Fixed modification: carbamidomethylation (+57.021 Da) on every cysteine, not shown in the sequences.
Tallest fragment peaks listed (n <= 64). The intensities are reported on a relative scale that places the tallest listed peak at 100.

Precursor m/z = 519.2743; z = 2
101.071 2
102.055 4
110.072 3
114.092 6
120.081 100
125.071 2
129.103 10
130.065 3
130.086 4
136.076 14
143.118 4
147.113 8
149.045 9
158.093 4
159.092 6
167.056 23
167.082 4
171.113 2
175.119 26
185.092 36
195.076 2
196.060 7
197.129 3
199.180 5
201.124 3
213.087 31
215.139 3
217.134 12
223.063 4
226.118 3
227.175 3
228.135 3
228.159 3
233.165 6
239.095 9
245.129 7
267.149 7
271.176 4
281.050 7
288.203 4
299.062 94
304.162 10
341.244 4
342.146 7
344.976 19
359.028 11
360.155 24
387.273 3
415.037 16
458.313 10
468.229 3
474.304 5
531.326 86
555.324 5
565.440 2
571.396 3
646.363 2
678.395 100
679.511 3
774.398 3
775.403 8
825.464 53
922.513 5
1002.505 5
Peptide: DPFFGSVLR
Match confidence: 99%
Close rivals: none close
Chemical formula: C49H72N12O13; Calculated mass: 1036.5342 Da; Precursor error: -0.1 ppm; Intensity explained: 58%; Bonds covered: 8 of 8; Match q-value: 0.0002; From protein: Peroxisomal membrane protein PEX16 (Tb09.160.4700, Q38ET6); Residues: 402-410; Protein's organism: Trypanosoma brucei; Order taken from the database: none
Peak labels: 175.12 (y1); 288.20 (y2); 387.27 (y3); 474.30 (y4); 531.33 (y5); 678.40 (y6); 825.46 (y7); 922.51 (y8); 213.09 (b2); 360.16 (b3); 158.09 (y1-NH3); 271.18 (y2-NH3); 195.08 (b2-H2O); 342.15 (b3-H2O); 185.09 (a2); 217.13 (int PF-CO); 245.13 (int PF); 120.08 (imm(F))

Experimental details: The sample was prepared from Trypanosoma brucei. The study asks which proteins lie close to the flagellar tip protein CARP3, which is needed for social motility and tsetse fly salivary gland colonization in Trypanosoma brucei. Sample details: material: cells; time: bloodstream form. The sample was digested using trypsin. Data acquired on Q Exactive. Charge deconvolution was applied to those fragments whose charge was readable.